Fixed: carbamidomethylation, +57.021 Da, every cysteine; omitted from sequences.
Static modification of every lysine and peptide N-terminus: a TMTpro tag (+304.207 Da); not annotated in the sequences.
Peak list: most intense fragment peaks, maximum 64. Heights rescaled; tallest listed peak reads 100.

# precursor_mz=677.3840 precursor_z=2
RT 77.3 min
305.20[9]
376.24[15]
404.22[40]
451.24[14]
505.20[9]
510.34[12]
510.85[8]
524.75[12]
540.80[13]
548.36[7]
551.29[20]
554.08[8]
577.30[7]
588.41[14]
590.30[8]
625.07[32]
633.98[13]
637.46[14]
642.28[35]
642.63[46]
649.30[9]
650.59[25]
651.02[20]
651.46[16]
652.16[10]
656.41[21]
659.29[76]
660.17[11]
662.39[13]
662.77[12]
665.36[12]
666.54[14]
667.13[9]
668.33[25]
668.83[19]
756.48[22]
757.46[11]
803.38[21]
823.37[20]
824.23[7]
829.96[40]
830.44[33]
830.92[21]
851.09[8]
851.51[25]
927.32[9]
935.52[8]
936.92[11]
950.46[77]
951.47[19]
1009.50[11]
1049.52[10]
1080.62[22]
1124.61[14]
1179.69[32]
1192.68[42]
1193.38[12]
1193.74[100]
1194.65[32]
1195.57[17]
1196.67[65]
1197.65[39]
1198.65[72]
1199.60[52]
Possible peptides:
* VFSGQWAVR (99%)
Elemental formula: C57[13C]7H97N15[15N]2O15 | Monoisotopic mass: 1352.7526 Da | Precursor mass error: +0.7 ppm | Matched intensity: 27% | From protein: 4'-phosphopantetheinyl transferase entD (KY5_0438, A0A291Q1T9) | Species: Streptomyces formicae | Observed mass: 1352.753 Da
Fragment assignments: 659.29 = y5, 803.38 = y7, 950.46 = y8, 404.22 = b1, 551.29 = b2, 823.37 = b5, 1009.50 = b6, 1080.62 = b7, 1179.69 = b8, 376.24 = a1, 668.33 = precursor-18(2+), 660.17 = y5+i, 824.23 = b5+i, 951.47 = y8+i

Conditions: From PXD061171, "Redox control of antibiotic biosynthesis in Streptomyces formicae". Organism: Streptomyces formicae. Sample conditions: material: whole-cell biomass; medium: SFM agar; time: 5 days growth. Digestion of the proteins employed trypsin. How were the spectra acquired? On Orbitrap Eclipse, using CID. The fragment scans are low resolution (about ±0.5 m/z).